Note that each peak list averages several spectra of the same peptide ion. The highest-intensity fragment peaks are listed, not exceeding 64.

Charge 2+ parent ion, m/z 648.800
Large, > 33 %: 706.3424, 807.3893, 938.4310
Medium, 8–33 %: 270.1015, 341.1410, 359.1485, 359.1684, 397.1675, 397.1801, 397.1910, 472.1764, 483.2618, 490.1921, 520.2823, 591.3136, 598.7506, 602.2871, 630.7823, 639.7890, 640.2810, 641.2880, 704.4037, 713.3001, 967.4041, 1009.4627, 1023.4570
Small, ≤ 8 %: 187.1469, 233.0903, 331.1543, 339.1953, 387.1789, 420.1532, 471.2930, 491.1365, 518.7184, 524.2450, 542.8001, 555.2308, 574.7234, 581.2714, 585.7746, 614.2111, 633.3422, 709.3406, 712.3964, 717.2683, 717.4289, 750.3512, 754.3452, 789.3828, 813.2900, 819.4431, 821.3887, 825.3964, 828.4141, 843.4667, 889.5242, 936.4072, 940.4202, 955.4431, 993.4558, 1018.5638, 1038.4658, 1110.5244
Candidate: ADTAMTGEMTLR
Assignment confidence: 99%
Formula: C51H89N15O20S2
Cleavages seen: 6 of 11
Residues the ladder does not order: A1-D2, G7-E8, M9-R12
Peak assignments: [(233.0903, "internal MT"), (270.1015, "b3-18"), (331.1543, "a4"), (341.1410, "b4-18"), (359.1485, "b4"), (472.1764, "b5-18"), (490.1921, "b5"), (520.2823, "y4"), (639.7890, "parent-18(2+)"), (640.2810, "parent-17(2+)"), (706.3424, "y6"), (789.3828, "y7-18"), (807.3893, "y7"), (938.4310, "y8"), (1009.4627, "y9"), (1110.5244, "y10")]

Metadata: Material from Zea mays was analysed. Fragmentation: CID.